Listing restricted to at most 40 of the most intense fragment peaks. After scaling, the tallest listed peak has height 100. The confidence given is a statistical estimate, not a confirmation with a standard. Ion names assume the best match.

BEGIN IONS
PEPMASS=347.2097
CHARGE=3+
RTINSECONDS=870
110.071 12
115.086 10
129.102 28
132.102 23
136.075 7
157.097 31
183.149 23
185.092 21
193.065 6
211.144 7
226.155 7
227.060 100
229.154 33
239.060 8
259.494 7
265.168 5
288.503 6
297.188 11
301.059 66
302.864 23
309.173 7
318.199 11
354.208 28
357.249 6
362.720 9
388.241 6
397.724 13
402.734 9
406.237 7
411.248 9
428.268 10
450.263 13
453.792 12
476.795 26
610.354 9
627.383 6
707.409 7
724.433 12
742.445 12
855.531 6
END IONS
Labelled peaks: 132.102: y1 +L, 229.154: y2 +P, 742.445: y6, 855.531: y7 +L, 428.268: y7++, 476.795: y8++ +P, 318.199: y8+++, 185.092: b2 +SP, 406.237: b7++, 211.144: y2-H2O, 724.433: y6-H2O, 362.720: y6-H2O++, 397.724: b7-NH3++, 157.097: a2
Peptide call: SPLKKEQPL
How sure: confident
PTMs: none; Chemical formula: C47H82N12O14; Matched intensity: 34%; Backbone bonds with an ion: 5 of 8; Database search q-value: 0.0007; Source protein: Akirin-2 (AKIRIN2, Q53H80); Neutral mass: 1038.607 Da

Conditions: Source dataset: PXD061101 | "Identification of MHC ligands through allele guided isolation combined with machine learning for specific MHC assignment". This sample is of Homo sapiens origin. Experimental condition: strain: LP-1; material: cell line MHC class I immunopeptides; extract: 50% acetonitrile C18 elution. The analysis was done without digesting the sample with a protease. Data were collected with HCD fragmentation on Q Exactive.